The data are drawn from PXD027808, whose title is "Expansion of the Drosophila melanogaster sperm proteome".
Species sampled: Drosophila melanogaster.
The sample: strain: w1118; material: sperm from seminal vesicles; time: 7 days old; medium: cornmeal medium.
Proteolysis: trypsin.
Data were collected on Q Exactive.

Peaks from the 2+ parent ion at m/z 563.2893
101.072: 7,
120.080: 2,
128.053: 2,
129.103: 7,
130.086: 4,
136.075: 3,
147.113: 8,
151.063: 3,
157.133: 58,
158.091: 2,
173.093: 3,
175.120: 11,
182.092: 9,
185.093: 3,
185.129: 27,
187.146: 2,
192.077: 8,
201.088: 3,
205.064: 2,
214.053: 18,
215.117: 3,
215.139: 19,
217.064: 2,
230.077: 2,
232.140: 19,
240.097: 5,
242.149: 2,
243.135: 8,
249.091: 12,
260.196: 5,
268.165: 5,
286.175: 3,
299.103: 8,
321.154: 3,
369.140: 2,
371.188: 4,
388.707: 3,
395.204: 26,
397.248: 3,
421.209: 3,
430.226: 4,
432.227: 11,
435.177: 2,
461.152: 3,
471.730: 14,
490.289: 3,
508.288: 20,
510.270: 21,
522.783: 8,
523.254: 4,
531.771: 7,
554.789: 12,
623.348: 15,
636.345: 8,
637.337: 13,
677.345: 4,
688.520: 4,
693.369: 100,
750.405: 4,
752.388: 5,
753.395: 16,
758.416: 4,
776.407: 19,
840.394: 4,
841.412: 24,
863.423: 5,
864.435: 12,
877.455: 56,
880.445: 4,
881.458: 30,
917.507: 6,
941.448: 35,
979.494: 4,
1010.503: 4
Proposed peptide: AITM(ox)GQLYGR
How sure: near certain
Modifications: oxidation on M4
Elemental formula: C48H80N14O15S
Intensity explained: 55%
Bonds covered: 8 of 9
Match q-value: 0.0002
Taxon: Drosophila melanogaster
Order not shown by the fragments: A1-I2
What each peak is: 693.369 y6 | 157.133 a2 | 877.455 y8-CH4SO | 941.448 y8 | 185.129 b2 | 395.204 y3 | 508.288 y4 | 215.139 int. IT | 776.407 y7-CH4SO | 232.140 y2 | 249.091 int. TM(ox) | 175.120 y1 | 636.345 y5 | 101.072 imm Q | 268.165 b3-H2O | 840.394 y7 | 136.075 imm Y | 215.117 y2-NH3 | 286.175 b3 | 242.149 int. QL | 187.146 int. IT-CO | 205.064 int. M(ox)G | 158.091 y1-NH3